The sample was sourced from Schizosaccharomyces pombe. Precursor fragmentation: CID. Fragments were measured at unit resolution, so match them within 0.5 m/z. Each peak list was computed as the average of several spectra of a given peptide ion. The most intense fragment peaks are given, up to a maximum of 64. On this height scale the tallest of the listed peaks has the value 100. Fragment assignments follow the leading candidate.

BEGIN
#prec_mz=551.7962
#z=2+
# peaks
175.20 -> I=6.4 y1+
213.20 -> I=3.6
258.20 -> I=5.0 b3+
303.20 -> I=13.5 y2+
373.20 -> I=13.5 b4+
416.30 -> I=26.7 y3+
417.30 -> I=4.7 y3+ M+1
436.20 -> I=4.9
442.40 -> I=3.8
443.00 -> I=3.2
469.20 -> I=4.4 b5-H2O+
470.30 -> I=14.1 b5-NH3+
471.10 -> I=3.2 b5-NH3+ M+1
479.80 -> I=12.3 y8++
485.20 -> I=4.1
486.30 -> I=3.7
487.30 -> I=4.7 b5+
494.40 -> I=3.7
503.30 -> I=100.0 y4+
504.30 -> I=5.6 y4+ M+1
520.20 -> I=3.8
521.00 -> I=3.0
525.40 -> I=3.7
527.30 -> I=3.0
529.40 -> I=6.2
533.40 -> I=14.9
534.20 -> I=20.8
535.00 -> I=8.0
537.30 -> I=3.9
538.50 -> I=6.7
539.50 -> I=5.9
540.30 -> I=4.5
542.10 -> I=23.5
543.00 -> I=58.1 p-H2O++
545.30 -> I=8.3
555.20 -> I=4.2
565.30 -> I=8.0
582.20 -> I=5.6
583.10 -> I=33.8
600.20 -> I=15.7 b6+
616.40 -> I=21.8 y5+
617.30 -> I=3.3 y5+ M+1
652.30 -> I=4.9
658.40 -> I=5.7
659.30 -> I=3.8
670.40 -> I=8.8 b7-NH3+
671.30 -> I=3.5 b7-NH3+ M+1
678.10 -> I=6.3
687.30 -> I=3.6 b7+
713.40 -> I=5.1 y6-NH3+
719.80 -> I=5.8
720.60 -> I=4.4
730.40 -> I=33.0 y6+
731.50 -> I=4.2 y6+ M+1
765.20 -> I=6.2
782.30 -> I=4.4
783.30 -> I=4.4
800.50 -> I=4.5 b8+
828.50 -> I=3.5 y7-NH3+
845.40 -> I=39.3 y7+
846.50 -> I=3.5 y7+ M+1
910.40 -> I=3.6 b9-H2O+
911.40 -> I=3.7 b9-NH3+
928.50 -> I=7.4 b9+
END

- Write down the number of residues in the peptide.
  It has 10 residues.

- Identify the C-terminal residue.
  Arginine (R).

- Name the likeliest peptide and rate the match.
  SGLDNLSLQR - 99%

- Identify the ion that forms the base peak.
  It is y4+ at m/z 503.30: the last 4 residues (SLQR), charge 1+.

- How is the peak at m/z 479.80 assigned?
  m/z 479.80 is y8++: the last 8 residues (LDNLSLQR), charge 2+.

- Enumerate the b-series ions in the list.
  b3, b4, b5, b6, b7, b8 and b9.